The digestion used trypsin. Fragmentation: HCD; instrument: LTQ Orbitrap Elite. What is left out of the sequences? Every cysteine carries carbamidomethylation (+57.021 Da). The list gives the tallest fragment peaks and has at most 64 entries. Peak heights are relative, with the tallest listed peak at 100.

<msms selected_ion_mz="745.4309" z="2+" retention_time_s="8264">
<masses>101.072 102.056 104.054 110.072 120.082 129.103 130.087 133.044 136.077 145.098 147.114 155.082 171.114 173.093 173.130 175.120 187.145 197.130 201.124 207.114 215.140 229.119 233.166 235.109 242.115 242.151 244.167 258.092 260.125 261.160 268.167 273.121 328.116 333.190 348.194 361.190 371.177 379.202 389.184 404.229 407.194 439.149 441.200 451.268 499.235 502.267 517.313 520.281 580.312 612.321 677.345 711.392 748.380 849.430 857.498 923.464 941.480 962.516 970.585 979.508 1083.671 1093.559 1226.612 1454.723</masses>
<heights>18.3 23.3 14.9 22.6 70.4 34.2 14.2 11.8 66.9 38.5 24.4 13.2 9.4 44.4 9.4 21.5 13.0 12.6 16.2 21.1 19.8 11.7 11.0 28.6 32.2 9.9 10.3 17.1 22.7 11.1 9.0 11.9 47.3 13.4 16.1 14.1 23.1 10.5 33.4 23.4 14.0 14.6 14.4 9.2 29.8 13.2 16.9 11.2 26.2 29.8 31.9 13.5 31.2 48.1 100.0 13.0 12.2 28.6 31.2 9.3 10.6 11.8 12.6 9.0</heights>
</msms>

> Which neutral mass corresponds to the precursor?
The value is 1488.847 Da, the product of (m/z − 1.00728) and 2.

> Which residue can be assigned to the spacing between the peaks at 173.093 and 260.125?
Here the gap is 87.032, a match for serine (S) with its residue mass of 87.032.

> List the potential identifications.
TASFIIPCLQLVK, 0.99

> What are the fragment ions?
147.114 → y1
857.498 → y7
970.585 → y8
1083.671 → y9
173.093 → b2
260.125 → b3
407.194 → b4
520.281 → b5
129.103 → y1-H2O
130.087 → y1-NH3
155.082 → b2-H2O
242.115 → b3-H2O
389.184 → b4-H2O
502.267 → b5-H2O
145.098 → a2
379.202 → a4
348.194 → internal-SFI
371.177 → internal-IPC
499.235 → internal-PCLQ
612.321 → internal-PCLQL
711.392 → internal-PCLQLV
101.072 → immonium Q
120.082 → immonium F
133.044 → immonium C(cam)

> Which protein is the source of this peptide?
ATP-dependent RNA helicase DHH1 (DHH1, Q5AAW3), residues 81 to 93.

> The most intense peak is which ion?
At m/z 857.498 the ion is y7, which denotes the last 7 residues (PCLQLVK), charge 1+.

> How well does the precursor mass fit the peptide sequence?
Theory gives m/z 745.4260; the error is then +6.6 ppm.

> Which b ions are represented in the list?
b2, b3, b4 and b5.